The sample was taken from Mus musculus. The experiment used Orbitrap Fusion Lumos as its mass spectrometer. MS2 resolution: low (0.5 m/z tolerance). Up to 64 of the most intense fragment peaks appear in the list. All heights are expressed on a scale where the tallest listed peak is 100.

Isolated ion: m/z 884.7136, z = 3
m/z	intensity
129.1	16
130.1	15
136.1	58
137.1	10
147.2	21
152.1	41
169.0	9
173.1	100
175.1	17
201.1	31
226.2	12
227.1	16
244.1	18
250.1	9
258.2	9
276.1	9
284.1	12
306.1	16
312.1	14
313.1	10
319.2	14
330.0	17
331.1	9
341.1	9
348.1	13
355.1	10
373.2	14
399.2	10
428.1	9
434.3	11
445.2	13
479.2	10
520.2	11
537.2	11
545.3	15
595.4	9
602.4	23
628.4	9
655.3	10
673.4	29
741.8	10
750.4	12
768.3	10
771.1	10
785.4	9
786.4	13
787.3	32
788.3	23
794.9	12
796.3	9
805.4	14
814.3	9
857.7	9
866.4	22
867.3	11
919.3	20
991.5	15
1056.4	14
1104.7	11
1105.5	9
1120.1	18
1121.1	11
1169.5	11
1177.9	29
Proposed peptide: SLDGAEFS(ph)RPASVSENHDAGPEGDK, probability 45%; SLDGAEFSRPAS(ph)VSENHDAGPEGDK, probability 40%; SLDGAEFSRPASVS(ph)ENHDAGPEGDK, probability 10%
The site of the modification is ambiguous.
Protein match: Band 4.1-like protein 1 (Epb41l1, Q9Z2H5) | Position in protein: 430-454 | Taxon: Mus musculus | Measured neutral mass: 2651.119 Da
Peak annotations under the best match: {"y1-H2O": 129.1, "y1": 147.2, "a2": 173.1, "b2": 201.1, "y2-H2O": 244.1, "y3": 319.2, "b4-H2O": 355.1, "b4": 373.2, "y10++": 520.2, "y5": 545.3, "y6": 602.4, "y12++": 628.4, "y7-H2O": 655.3, "y7": 673.4, "y16++": 805.4, "y19-H3PO4++": 991.5, "y22-H3PO4++": 1120.1}